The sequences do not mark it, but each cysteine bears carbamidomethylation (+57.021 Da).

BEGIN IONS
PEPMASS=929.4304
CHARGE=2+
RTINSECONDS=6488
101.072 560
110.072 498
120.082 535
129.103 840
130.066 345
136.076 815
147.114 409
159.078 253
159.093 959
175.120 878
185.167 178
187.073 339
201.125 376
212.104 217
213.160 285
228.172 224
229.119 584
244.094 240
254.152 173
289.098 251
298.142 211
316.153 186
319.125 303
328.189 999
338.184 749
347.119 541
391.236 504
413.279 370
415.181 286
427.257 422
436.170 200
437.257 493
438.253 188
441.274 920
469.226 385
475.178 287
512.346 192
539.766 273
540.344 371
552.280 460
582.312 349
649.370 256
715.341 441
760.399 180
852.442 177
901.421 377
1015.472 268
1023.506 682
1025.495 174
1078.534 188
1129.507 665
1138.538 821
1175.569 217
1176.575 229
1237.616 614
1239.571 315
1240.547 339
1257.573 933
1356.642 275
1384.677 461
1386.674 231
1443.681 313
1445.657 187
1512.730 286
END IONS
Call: ADLDSVQNNWYDVYR - 99%
Modifications: none; Theoretical neutral mass: 1856.8329 Da; Mass error: +7.2 ppm; Intensity explained: 38%; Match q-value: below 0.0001; Source protein: Vam7p (CAALFM_C600240CA, A0A1D8PPA3); Protein positions: 122-136; Organism: Candida albicans; Observed mass: 1856.846 Da
Ion assignments: immonium Q (101.07), immonium Y (136.08), a2 (159.08), immonium W (159.09), y1 (175.12), b2 (187.07), int LDS-H2O (298.14), int LDS (316.15), y2 (338.18), b4 (415.18), y3 (437.26), y4 (552.28), y5 (715.34), y6 (901.42), y7 (1015.47), y8 (1129.51), y9-H2O (1239.57), y9-NH3 (1240.55), y9 (1257.57), y10 (1356.64), y11 (1443.68)

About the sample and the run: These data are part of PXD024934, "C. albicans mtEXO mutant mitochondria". The sample is from Candida albicans. The sample: material: isolated mitochondria; extract: FASP trypsin digest. The protein sample was treated with trypsin for digestion. Fragment spectra were generated by HCD and measured on LTQ Orbitrap Elite.